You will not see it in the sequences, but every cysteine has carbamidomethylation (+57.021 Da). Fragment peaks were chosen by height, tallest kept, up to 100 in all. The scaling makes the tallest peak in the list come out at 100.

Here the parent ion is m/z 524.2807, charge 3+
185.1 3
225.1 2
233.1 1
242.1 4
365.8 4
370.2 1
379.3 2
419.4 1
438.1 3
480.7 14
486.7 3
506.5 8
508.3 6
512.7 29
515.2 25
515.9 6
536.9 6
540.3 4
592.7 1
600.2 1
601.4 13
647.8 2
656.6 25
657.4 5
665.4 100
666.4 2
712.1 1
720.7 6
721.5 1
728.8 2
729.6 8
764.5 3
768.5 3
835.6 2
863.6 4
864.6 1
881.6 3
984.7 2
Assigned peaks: 185.1 y1, 365.8 y5^2+, 536.9 y8^2+, 601.4 y9^2+, 665.4 y10^2+, 729.6 y11^2+, 486.7 y11^3+, 242.1 b2, 370.2 b3, 656.6 y10-H2O^2+, 225.1 b2-NH3
Call: LQQELNDK[Label:13C(6)15N(2)]ENR[Label:13C(6)15N(4)]R[Label:13C(6)15N(4)] - 0.99
PTMs: a heavy SILAC label on K8, a heavy SILAC label on R11 and a heavy SILAC label on R12 | Precursor error: -0.9 ppm | Share of listed intensity explained: 55% | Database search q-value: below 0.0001 | Measured neutral mass: 1569.820 Da | Order taken from the database: L5-D7, K8-R11

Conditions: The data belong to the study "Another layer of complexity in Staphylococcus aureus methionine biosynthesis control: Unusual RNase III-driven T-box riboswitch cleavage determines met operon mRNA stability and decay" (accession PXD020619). The sample was prepared from Staphylococcus aureus subsp. aureus str. Newman. Cleaved with trypsin. The fragment scans are low resolution (about ±0.5 m/z).